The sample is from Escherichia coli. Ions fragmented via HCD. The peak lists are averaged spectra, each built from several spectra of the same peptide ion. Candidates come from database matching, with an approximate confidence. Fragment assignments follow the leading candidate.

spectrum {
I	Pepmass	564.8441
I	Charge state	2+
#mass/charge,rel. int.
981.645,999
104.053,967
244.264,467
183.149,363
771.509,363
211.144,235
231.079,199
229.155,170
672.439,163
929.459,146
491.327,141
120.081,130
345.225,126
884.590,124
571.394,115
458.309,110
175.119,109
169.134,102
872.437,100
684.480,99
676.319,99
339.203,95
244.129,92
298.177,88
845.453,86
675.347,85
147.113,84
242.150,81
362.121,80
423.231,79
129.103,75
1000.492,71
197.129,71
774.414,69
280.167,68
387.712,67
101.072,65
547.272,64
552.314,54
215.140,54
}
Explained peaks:
y1 +R: 175.119
y3 +GL: 345.225
y4 +I: 458.309
y5 +L: 571.394
y6 +L: 684.480
y7 +S: 771.509
y8 +L: 884.590
y9 +P: 981.645
y9++: 491.327
internal PL-CO: 183.149
internal PL: 211.144
internal PLS-H2O: 280.167
internal PLS: 298.177
imm. M: 104.053
Best candidate: M[Oxidation]PLSLLIGLR (confidence 0.99)
Intensity explained: 58%
Bond coverage: 8 of 9
Protein: Lipoprotein-releasing system transmembrane protein LolE (lolE, P75958)
Location: 3-12
Organism: Escherichia coli